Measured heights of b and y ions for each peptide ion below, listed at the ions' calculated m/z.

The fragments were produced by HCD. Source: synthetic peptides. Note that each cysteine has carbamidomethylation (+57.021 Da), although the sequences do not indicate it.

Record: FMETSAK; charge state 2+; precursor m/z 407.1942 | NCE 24
147.1128 40 y(1)
218.1499 40 y(2)
279.1162 130 b(2)
305.1819 60 y(3)
333.6600 30 y(6)²⁺
406.2296 160 y(4)
408.1588 10 b(3)
535.2722 999 y(5)
666.3127 619 y(6)

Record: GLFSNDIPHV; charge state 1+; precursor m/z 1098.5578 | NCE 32
171.1128 60 b(2)
255.1452 300 y(2)
318.1812 40 b(3)
352.1979 999 y(3)
405.2133 200 b(4)
465.2820 50 y(4)
519.2562 360 b(5)
580.3090 20 y(5)
634.2831 120 b(6)
747.3672 50 b(7)
781.3839 60 y(7)
844.4199 559 b(8)
928.4523 50 y(8)
981.4789 150 b(9)

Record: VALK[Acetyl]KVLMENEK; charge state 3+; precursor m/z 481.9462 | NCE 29
147.1128 80 y(1)
171.1128 270 b(2)
276.1554 50 y(2)
284.1969 200 b(3)
341.2365 10 b(6)²⁺
382.1864 10 y(6)²⁺
390.1983 80 y(3)
454.3024 20 b(4)
495.7681 50 y(8)²⁺
519.2409 130 y(4)
580.8208 509 y(9)²⁺
582.3973 90 b(5)
637.3629 719 y(10)²⁺
650.2814 300 y(5)
672.8814 999 y(11)²⁺
681.4658 50 b(6)
763.3655 300 y(6)
794.5499 10 b(7)
862.4339 290 y(7)
990.5289 350 y(8)
1160.6344 50 y(9)

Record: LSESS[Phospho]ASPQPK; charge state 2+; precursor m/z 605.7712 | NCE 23
147.1128 90 y(1)
201.1234 609 b(2)
244.1656 460 y(2)
330.1660 160 b(3)
417.1980 190 b(4)
469.2769 330 y(4)
505.7132 470 y(9)²⁺
549.2292 390 y(10)²⁺
794.3444 490 y(7)
881.3765 999 y(8)
967.3768 230 b(9)
1010.4190 619 y(9)
1097.4510 500 y(10)

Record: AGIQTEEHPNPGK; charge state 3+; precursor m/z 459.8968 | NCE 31
129.0659 166 b(2)
147.1128 166 y(1)
204.1343 92 y(2)
242.1499 296 b(3)
256.6450 74 y(5)²⁺
301.1870 906 y(3)
325.1745 111 y(6)²⁺
389.6957 130 y(7)²⁺
415.2299 74 y(4)
454.2170 148 y(8)²⁺
504.7409 870 y(9)²⁺
512.2827 999 y(5)
568.7702 481 y(10)²⁺
625.3122 37 y(11)²⁺
649.3416 222 y(6)
653.8229 278 y(12)²⁺
778.3842 148 y(7)
907.4268 185 y(8)
1008.4745 351 y(9)
1136.5331 19 y(10)

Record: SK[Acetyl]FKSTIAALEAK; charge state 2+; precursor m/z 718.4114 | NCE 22
147.1128 320 y(1)
218.1499 879 y(2)
258.1448 999 b(2)
347.1925 140 y(3)
405.2133 400 b(3)
460.2766 120 y(4)
488.7767 130 b(9)²⁺
533.3082 140 b(4)
545.3188 160 b(10)²⁺
589.8426 360 y(11)²⁺
609.8401 420 b(11)²⁺
645.3586 110 b(12)²⁺
674.8954 120 y(12)²⁺
721.3879 120 b(6)
816.4825 160 y(8)
834.4720 170 b(7)
903.5146 739 y(9)
976.5462 280 b(9)
1031.6095 440 y(10)
1089.6302 280 b(10)
1178.6780 739 y(11)
1218.6729 829 b(11)
1289.7100 350 b(12)